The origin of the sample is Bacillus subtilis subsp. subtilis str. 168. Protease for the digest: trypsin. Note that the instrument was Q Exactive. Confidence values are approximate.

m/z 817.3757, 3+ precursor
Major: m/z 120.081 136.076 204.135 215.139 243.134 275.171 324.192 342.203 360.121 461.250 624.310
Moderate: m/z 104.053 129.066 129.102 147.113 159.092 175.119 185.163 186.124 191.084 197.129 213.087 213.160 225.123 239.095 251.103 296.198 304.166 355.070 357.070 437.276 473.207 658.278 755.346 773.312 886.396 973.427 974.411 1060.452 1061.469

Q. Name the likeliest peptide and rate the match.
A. EIVLPDM(ox)LGQDYSSMMYWAGK, firm

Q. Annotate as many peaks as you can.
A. 147.113 y1 | 204.135 y2 | 275.171 y3 | 461.250 y4 | 624.310 y5 | 755.346 y6 | 886.396 y7 | 973.427 y8 | 1060.452 y9 | 243.134 b2 | 342.203 b3 | 129.102 y1-H2O | 186.124 y2-H2O | 225.123 b2-H2O | 324.192 b3-H2O | 437.276 b4-H2O | 215.139 a2 | 129.066 internal-AG | 185.163 internal-IV-CO | 213.087 internal-PD | 213.160 internal-IV | 251.103 internal-YS | 360.121 internal-PDM(ox) | 473.207 internal-LPDM(ox) | 104.053 imm. M | 136.076 imm. Y | 159.092 imm. W

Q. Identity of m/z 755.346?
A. Peak m/z 755.346 -> y6: the last 6 residues (MYWAGK), charge 1+.

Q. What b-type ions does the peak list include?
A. b2 and b3.